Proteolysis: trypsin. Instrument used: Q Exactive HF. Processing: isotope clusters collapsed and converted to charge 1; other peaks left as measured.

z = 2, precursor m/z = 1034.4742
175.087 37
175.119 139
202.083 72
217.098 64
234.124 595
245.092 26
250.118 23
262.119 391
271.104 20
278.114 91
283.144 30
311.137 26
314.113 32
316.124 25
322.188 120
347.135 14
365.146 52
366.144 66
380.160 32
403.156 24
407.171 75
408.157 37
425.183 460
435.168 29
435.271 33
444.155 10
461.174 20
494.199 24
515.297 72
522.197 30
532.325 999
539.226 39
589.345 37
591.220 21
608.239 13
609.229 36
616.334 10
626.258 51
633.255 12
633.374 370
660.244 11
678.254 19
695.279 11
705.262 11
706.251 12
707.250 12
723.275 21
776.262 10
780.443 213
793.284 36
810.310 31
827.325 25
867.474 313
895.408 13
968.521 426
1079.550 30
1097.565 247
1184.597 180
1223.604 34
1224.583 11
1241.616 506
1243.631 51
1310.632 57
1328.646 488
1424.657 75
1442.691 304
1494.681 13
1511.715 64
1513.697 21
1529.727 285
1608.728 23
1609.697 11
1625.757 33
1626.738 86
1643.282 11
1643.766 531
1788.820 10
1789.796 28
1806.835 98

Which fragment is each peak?
y4 532.325
a2 234.124
y15 1643.766
y11 1241.616
y12 1328.646
b3 425.183
y8 968.521
b2 262.119
y5 633.374
y7 867.474
y13 1442.691
y14 1529.727
y9 1097.565
y6 780.443
y10 1184.597
y1 175.119
y2 322.188
y16 1806.835
YN internal 278.114
y15-NH3 1626.738
b3-H2O 407.171
y4-NH3 515.297
NS internal 202.083
y14-H2O 1511.715
y12-H2O 1310.632
YNS internal 365.146
b5 626.258
b4 539.226
b3-NH3 408.157
b5-NH3 609.229
y11-H2O 1223.604
y3 435.271
y15-H2O 1625.757
b7-NH3 810.310
FY-CO internal 283.144
y9-H2O 1079.550
b4-NH3 522.197
y16-NH3 1789.796
FY internal 311.137
b2-NH3 245.092
NSN internal 316.124
b7 827.325
NSNS internal 403.156
YN-CO internal 250.118
b6-NH3 723.275
YNS-H2O internal 347.135
y16-NH3++ 895.408
y11-NH3 1224.583
y16-H2O 1788.820

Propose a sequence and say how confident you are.
NFYNSNSGSETSFTPLFR [0.99]

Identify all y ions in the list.
y1, y2, y3, y4, y5, y6, y7, y8, y9, y10, y11, y12, y13, y14, y15 and y16.

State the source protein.
Uncharacterized protein (BJF96_g2289, A0A2J8DP22), residues 7 to 24; it is shared, with other genes numbering 1.

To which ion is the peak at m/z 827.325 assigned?
That peak, m/z 827.325, is b7: the first 7 residues (NFYNSNS), charge 1+.

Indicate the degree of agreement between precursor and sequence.
The calculated value is m/z 1034.4740, and the resulting error is +0.2 ppm.